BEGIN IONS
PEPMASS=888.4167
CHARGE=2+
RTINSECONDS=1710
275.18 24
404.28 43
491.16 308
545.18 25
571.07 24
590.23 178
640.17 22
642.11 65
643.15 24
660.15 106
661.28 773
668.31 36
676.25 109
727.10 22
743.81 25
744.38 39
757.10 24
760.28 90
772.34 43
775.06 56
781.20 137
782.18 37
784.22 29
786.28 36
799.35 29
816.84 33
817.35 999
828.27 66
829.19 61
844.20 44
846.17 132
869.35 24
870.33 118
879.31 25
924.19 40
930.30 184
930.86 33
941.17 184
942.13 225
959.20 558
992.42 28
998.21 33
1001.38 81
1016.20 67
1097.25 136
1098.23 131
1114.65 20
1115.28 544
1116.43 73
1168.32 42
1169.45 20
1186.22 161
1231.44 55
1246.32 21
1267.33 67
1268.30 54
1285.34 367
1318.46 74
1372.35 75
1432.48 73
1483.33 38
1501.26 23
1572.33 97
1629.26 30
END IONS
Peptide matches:
1. DVENSDDAIGVAVSEAGK - very high, 99%
Molecular formula: C72H118N20O32
Mass error: -1.8 ppm
Matched intensity: 84%
Bonds covered: 15 of 17
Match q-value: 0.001
Measured neutral mass: 1774.819 Da
Order not fixed by the main ion series: D1-V2, G17-K18
Fragment matches: y3 = 275.18, y4 = 404.28, y5 = 491.16, b5 = 545.18, y6 = 590.23, b6-H2O = 642.11, b6 = 660.15, y7 = 661.28, b7-H2O = 757.10, y8 = 760.28, b7 = 775.06, y16++ = 781.20, y9-H2O = 799.35, y9 = 817.35, b8-H2O = 828.27, b8 = 846.17, parent-H2O++ = 879.31, y10 = 930.30, b9-H2O = 941.17, b9-NH3 = 942.13, b9 = 959.20, b10-H2O = 998.21, y11 = 1001.38, b10 = 1016.20, b11-H2O = 1097.25, b11 = 1115.28, b12-H2O = 1168.32, b12 = 1186.22, y13 = 1231.44, b13-H2O = 1267.33, b13 = 1285.34, y14 = 1318.46, b14 = 1372.35, y15 = 1432.48, b15-H2O = 1483.33, b16 = 1572.33

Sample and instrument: Species in the dataset: Halobacterium salinarum and Homo sapiens. Digested with trypsin. How were the spectra acquired? On LTQ Orbitrap, using CID. The fragment scans are low resolution (about ±0.5 m/z).